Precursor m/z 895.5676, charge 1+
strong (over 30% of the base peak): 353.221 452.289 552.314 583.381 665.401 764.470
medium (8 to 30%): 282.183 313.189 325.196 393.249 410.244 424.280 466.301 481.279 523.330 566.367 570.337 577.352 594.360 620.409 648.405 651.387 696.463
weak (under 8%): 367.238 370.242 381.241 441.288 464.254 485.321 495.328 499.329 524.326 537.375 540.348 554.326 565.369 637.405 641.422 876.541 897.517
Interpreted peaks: 583.38 = y6, 696.46 = y7, 313.19 = b3, 410.24 = b4, 523.33 = b5, 594.36 = b6, 665.40 = b7, 764.47 = b8, 577.35 = b6-NH3, 495.33 = a5, 566.37 = a6, 637.41 = a7, 282.18 = internal PLA, 353.22 = internal PLAA, 452.29 = internal QIPL, 524.33 = b5 13C
Proposed sequence: AQIPLAAVI - almost certain, 99%
PTMs: none
Formula: C42H74N10O11
Calculated mass: 894.5539 Da
Intensity explained: 65%
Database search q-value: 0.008
Source protein: Protein transport protein Sec24D (SEC24D, O94855)
Position in protein: 329-337
Protein's organism: Homo sapiens
Order not shown by the fragments: A1-Q2

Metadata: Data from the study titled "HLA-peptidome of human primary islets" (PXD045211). The sample analysed here came from Homo sapiens. Recorded for this sample: material: pancreatic islets; clinical group: non-diabetic donor; treatment: none (untreated); extract: HLA class I-bound peptides (W6/32 immunoprecipitation). The peptides were measured without protease digestion. For these measurements the instrument was timsTOF SCP.